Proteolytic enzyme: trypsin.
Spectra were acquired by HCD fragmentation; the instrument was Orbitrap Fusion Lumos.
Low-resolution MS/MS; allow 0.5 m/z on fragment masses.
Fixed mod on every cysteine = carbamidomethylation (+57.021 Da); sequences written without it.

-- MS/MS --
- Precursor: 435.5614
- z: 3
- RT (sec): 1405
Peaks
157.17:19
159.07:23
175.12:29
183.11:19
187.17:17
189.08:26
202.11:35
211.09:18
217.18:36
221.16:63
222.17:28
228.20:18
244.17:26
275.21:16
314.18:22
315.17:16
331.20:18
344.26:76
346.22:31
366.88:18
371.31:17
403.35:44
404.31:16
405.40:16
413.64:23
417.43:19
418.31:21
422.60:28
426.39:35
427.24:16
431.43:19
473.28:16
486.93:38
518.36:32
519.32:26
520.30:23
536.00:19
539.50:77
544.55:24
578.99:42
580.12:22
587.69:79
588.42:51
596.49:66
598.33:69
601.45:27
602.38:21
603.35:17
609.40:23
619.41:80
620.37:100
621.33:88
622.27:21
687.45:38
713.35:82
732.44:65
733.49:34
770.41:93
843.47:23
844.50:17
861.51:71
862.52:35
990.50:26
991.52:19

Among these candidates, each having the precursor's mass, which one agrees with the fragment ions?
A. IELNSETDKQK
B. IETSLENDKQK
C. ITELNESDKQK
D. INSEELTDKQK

D, namely INSEELTDKQK.

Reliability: 0.99
Fragment annotation:
- b2, 228.20
- y2, 275.21
- y8^3, 331.20
- y6^2, 366.88
- y3, 403.35
- y3 M+1, 404.31
- y7^2, 431.43
- y4, 518.36
- y9^2, 539.50
- y10^2, 596.49
- y5, 619.41
- y6, 732.44
- y6 M+1, 733.49
- y7-H2O, 843.47
- y7, 861.51
- y7 M+1, 862.52
- y8, 990.50
- y8 M+1, 991.52